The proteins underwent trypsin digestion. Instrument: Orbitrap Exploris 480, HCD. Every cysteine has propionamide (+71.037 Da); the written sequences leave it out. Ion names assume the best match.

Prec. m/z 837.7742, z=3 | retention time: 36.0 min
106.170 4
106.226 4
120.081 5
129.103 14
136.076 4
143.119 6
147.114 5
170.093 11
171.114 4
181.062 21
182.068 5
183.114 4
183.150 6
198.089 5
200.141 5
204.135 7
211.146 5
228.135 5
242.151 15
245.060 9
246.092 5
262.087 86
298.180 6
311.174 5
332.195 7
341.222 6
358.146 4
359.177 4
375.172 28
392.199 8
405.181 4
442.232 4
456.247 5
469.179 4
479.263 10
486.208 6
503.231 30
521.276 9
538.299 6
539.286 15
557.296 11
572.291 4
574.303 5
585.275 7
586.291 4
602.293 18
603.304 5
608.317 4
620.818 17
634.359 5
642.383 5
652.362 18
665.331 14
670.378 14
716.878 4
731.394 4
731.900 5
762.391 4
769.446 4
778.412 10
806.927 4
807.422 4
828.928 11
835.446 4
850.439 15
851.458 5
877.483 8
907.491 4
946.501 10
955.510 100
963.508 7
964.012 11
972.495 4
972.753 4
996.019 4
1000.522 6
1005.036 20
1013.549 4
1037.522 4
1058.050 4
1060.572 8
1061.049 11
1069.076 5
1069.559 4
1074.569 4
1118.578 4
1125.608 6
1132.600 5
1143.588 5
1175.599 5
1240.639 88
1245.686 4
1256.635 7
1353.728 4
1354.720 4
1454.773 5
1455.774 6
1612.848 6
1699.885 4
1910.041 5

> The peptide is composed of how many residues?
Its length is 24 residues.

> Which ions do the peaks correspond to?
{"147.114": "y1", "204.135": "y2", "332.195": "y4", "479.263": "y5", "665.331": "y7", "778.412": "y8", "877.483": "y9", "1143.588": "y11", "572.291": "y11++", "1240.639": "y12", "620.818": "y12++", "1353.728": "y13", "1454.773": "y14", "1612.848": "y16", "806.927": "y16++", "1699.885": "y17", "850.439": "y17++", "955.510": "y19++", "1005.036": "y20++", "1069.076": "y21++", "1125.608": "y22++", "262.087": "b2", "375.172": "b3", "503.231": "b4", "602.293": "b5", "129.103": "y1-H2O", "946.501": "y19-H2O++", "1060.572": "y21-NH3++", "198.089": "b2-CH4SO", "245.060": "b2-NH3", "311.174": "b3-CH4SO", "358.146": "b3-NH3", "486.208": "b4-NH3", "538.299": "b5-CH4SO", "585.275": "b5-NH3", "574.303": "a5", "143.119": "IG-CO internal", "171.114": "IG internal", "183.150": "PL-CO internal", "200.141": "QV-CO internal", "211.146": "PL internal", "228.135": "QV internal", "242.151": "IQ internal", "298.180": "PLS internal", "341.222": "IQV internal", "405.181": "EFGA internal", "456.247": "PLSGT internal", "557.296": "PLSGTT internal", "120.081": "immonium F", "807.422": "y16++ iso1", "1455.774": "y14 iso1"}

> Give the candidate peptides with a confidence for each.
1) NM[+15.9949]IQVPLSGTTIPHEVIGEFGAGK (prob. 99%)